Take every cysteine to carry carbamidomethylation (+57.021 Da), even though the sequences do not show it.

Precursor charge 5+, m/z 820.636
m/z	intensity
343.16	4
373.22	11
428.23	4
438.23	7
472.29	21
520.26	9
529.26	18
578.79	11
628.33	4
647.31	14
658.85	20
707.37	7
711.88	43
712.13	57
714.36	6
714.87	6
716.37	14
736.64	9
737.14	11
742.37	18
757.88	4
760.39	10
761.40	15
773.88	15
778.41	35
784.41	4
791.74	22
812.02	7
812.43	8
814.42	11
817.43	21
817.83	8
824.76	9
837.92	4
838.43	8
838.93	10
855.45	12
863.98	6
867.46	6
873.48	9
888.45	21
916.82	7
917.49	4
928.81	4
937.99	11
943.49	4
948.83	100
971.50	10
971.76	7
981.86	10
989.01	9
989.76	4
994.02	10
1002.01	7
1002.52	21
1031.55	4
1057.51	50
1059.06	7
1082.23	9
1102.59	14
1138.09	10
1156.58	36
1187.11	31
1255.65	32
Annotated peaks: 373.22: PFK internal | 428.23: b8++ | 472.29: VPFK internal | 520.26: b10-H2O++ | 529.26: b10++ | 578.79: b11++ | 628.33: b12++ | 658.85: y12++ | 716.37: y13++ | 742.37: b7 | 773.88: y14++ | 791.74: y22+++ | 824.76: y23+++ | 837.92: y15++ | 838.43: b8-NH3 | 855.45: b8 | 863.98: b16++ | 867.46: y24+++ | 888.45: y16++ | 948.83: y26+++ | 981.86: y27+++ | 1057.51: b10 | 1082.23: y30+++ | 1156.58: b11 | 1187.11: y22++ | 1255.65: b12
Proposed peptides: {"KAQDEGLLSDVVPFKVPGKDTVTKDN[Deamidated]GIRPSSLEQMAK": "90%"}
PTMs: deamidation on N26
Calculated monoisotopic mass: 4098.1307 Da
Explained intensity: 53%
Backbone bonds with an ion: 13 of 37
From protein: Trifunctional enzyme subunit beta, mitochondrial (HADHB, P55084)
Protein positions: 254-291
Order taken from the database: K1-L7, S9-D10, P13-F14, P17-V22, G27-K38

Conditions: The origin of the sample is Homo sapiens. Sample details: strain: HEK293T; material: cells. The digesting enzyme was trypsin. Precursors were fragmented using HCD.